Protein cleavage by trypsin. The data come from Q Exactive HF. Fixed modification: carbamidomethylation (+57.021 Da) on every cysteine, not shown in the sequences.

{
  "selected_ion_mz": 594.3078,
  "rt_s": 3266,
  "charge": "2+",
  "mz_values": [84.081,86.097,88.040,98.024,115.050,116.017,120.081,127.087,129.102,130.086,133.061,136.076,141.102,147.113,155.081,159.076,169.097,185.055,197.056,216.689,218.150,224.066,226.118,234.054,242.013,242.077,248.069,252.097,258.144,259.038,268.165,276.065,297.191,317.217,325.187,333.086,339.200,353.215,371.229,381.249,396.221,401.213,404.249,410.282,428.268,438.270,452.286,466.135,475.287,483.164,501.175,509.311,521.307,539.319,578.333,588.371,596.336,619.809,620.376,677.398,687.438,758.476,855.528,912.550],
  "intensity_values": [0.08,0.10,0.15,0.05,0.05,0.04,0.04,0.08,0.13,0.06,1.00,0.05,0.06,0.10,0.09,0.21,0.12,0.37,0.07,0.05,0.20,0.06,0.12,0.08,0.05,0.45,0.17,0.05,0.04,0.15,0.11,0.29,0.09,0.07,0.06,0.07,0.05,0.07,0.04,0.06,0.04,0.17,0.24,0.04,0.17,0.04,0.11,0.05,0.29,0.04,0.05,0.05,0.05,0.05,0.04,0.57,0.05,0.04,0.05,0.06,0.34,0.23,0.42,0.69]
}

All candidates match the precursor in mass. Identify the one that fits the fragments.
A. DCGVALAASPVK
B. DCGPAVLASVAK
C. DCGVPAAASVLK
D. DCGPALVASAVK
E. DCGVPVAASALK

Candidate B. b and y ions with a match: 6 for A, 14 for B, 7 for C, 12 for D and 6 for E.

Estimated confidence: almost certain
Fragment annotation: [(912.550, "y10"), (588.371, "y6"), (855.528, "y9"), (687.438, "y7"), (475.287, "y5"), (276.065, "b2"), (404.249, "y4"), (758.476, "y8"), (159.076, "AS internal"), (218.150, "y2"), (248.069, "a2"), (428.268, "y9^2"), (88.040, "a1"), (129.102, "y1-H2O"), (169.097, "PA internal"), (226.118, "GPA internal"), (268.165, "PAV internal"), (452.286, "PAVLA internal"), (147.113, "y1"), (86.097, "Imm-L/I"), (155.081, "GP internal"), (84.081, "Imm-K-NH3"), (127.087, "GP-CO internal"), (317.217, "y3"), (333.086, "b3"), (325.187, "GPAV internal"), (381.249, "PAVL internal"), (130.086, "y1-NH3"), (141.102, "PA-CO internal"), (539.319, "PAVLAS internal"), (501.175, "b5"), (258.144, "ASV internal"), (483.164, "b5-H2O"), (371.229, "y8-NH3^2")]